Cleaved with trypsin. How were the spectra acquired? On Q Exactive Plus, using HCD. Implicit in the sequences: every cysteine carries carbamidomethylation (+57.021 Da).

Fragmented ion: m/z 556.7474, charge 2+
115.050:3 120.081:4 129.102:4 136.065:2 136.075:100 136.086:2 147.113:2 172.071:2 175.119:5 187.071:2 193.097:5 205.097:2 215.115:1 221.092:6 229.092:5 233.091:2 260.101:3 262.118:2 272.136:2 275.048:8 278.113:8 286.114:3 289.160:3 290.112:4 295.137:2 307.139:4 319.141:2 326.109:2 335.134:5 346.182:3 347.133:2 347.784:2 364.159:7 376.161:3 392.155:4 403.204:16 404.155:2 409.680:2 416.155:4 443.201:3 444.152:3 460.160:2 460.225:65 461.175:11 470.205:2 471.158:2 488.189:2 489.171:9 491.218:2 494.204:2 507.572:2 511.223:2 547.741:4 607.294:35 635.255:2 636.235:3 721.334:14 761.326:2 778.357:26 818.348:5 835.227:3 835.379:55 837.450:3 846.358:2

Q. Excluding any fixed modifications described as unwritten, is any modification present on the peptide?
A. No.

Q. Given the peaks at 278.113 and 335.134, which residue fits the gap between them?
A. Difference 57.021, in line with glycine (G) (residue mass 57.021).

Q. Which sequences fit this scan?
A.
  GGYGGNFGGGGGR: 99%

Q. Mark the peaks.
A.
- 175.119: y1
- 289.160: y3
- 346.182: y4
- 403.204: y5
- 460.225: y6
- 607.294: y7
- 721.334: y8
- 778.357: y9
- 835.379: y10
- 115.050: b2
- 278.113: b3
- 335.134: b4
- 392.155: b5
- 215.115: y2-NH3
- 272.136: y3-NH3
- 443.201: y6-NH3
- 761.326: y9-NH3
- 818.348: y10-NH3
- 409.680: y10-NH3²⁺
- 260.101: b3-H2O
- 488.189: b6-H2O
- 489.171: b6-NH3
- 635.255: b7-H2O
- 636.235: b7-NH3
- 307.139: a4
- 364.159: a5
- 547.741: precursor-H2O²⁺
- 172.071: internal-GN
- 193.097: internal-GY-CO
- 205.097: internal-FG
- 221.092: internal-GY
- 229.092: internal-GGN
- 262.118: internal-NF
- 319.141: internal-GNF
- 376.161: internal-GGNF
- 120.081: imm(F)
- 136.075: imm(Y)

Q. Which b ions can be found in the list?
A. b2, b3, b4 and b5.